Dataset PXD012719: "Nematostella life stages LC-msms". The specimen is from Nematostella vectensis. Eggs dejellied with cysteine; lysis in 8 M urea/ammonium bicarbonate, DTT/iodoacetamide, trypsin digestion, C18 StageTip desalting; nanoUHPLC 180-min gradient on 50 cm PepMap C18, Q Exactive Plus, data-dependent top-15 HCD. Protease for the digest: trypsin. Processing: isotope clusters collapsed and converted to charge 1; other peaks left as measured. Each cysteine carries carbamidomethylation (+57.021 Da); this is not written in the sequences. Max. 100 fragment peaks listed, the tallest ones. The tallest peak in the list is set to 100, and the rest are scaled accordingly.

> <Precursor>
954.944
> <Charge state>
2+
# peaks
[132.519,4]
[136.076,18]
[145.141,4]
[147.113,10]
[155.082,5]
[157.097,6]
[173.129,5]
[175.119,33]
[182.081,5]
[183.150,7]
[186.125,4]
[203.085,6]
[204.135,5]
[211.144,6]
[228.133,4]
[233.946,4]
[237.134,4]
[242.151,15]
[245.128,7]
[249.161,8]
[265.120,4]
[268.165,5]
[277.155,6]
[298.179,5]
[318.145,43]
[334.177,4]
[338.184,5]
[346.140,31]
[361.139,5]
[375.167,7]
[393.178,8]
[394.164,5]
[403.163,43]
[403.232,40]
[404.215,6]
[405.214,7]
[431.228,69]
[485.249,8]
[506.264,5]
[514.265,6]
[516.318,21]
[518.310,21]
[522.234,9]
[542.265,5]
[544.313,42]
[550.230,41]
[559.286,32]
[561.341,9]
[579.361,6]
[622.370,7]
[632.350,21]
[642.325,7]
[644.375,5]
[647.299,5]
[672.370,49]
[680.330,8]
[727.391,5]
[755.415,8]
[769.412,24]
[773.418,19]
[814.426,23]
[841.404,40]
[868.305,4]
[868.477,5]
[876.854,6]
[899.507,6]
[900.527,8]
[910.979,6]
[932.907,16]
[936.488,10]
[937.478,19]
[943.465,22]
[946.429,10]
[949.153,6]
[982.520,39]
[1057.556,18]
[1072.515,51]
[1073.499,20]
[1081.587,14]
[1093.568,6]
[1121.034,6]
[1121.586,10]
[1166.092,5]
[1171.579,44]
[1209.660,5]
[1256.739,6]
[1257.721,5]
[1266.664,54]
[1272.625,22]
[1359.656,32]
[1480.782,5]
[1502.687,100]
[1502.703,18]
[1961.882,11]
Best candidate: [Gln->pyro-Glu]-QYAGFSTVEESNKFYR - 99%
Modified residues: cyclisation to pyroglutamate on the N-terminus
Formula: C87H121N21O28
Calculated monoisotopic mass: 1907.8690 Da
Explained intensity: 32%
Backbone bonds with an ion: 12 of 15
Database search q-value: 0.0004
Protein: methylmalonyl-CoA mutase (NEMVEDRAFT_v1g238314, A7RHJ6)
Species: Nematostella vectensis
Order not shown by the fragments: Q1-A3, N12-K13
Assigned peaks: 175.119 y1, 338.184 y2, 485.249 y3, 727.391 y5, 814.426 y6, 943.465 y7, 1072.515 y8, 1171.579 y9, 1272.625 y10, 1359.656 y11, 680.330 y11++, 346.140 b3, 403.163 b4, 550.230 b5, 318.145 a3, 375.167 a4, 522.234 a5, 946.429 parent-NH3++, 393.178 int(GFST), 136.076 Y immonium